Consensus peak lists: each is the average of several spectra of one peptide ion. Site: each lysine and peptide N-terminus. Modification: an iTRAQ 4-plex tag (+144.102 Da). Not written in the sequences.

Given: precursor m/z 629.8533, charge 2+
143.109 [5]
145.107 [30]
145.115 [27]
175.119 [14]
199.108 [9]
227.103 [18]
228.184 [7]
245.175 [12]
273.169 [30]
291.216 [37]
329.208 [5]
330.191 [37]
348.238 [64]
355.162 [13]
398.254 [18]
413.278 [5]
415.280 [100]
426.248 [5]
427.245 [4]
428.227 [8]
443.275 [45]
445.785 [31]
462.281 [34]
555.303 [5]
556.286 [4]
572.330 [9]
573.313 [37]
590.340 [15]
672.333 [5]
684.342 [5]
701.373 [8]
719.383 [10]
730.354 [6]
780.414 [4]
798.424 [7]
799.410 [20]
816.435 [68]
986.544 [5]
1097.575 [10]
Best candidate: QGLPEQNGK, 0.99
Modifications: only the fixed ones
Molecular formula: C48[13C]6H91N15[15N]2O17
Monoisotopic mass: 1257.6921 Da
Share of listed intensity explained: 79%
From protein: Photosystem I reaction center subunit V, chloroplastic (PSAG, Q9S7N7)
Residues whose order the peaks leave open: none
Marked peaks: 145.107 intact tag, 199.108 internal PE-CO, 227.103 internal PE, 245.175 a1, 273.169 b1, 291.216 y1, 330.191 b2, 348.238 y2, 355.162 internal PEQ, 415.280 a3, 426.248 b3-NH3, 443.275 b3, 462.281 y3, 572.330 y4-H2O, 573.313 y4-NH3, 590.340 y4, 701.373 y5-H2O, 719.383 y5, 798.424 y6-H2O, 799.410 y6-NH3, 816.435 y6, 986.544 y8

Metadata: The sample material stems from Arabidopsis thaliana. Fragmentation used: HCD.